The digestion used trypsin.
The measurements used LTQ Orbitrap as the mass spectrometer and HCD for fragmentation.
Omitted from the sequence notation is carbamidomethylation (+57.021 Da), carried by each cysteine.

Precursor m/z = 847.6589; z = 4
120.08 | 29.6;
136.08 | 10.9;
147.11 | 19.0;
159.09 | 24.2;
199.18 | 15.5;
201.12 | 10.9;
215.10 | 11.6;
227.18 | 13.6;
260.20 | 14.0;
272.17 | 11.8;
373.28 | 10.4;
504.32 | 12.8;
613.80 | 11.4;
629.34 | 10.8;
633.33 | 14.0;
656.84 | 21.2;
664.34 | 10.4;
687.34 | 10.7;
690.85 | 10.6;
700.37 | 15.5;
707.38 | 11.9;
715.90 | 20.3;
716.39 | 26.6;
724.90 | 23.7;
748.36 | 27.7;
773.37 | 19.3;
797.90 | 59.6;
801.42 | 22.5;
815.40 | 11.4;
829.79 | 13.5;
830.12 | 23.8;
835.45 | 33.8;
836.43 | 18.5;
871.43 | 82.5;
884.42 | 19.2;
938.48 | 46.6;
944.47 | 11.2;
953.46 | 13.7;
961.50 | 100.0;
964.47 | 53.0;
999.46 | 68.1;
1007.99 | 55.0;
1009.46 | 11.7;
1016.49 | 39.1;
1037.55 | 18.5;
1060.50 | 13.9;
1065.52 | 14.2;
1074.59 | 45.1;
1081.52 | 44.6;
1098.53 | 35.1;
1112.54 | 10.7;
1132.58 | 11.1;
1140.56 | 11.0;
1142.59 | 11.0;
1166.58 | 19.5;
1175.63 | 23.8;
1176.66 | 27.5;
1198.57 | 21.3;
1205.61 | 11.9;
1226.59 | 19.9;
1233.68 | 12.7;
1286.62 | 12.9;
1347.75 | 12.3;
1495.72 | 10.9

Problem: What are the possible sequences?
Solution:
1. VDISKDDPEVQFSWFVDDVEVHTAQTQPR, probability 99%

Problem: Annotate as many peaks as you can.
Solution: y2 = 272.17; y5 = 629.34; y6 = 700.37; y7 = 801.42; y8 = 938.48; y9 = 1037.55; y10 = 1166.58; y11++ = 633.33; y12++ = 690.85; y13 = 1495.72; y13++ = 748.36; y14++ = 797.90; y15++ = 871.43; y16++ = 964.47; y17++ = 1007.99; y18++ = 1081.52; b2 = 215.10; b7 = 773.37; b9 = 999.46; b10 = 1098.53; b11 = 1226.59; b11++ = 613.80; b12++ = 687.34; IS internal = 201.12; immonium F = 120.08; immonium W = 159.09

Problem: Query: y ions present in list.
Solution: y2, y5, y6, y7, y8, y9, y10, y11, y12, y13, y14, y15, y16, y17 and y18.

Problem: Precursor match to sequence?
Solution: Computed m/z 847.6587, giving +0.3 ppm error.

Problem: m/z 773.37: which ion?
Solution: Ion: b7. m/z: 773.37. Corresponds to the first 7 residues (VDISKDD), charge 1+.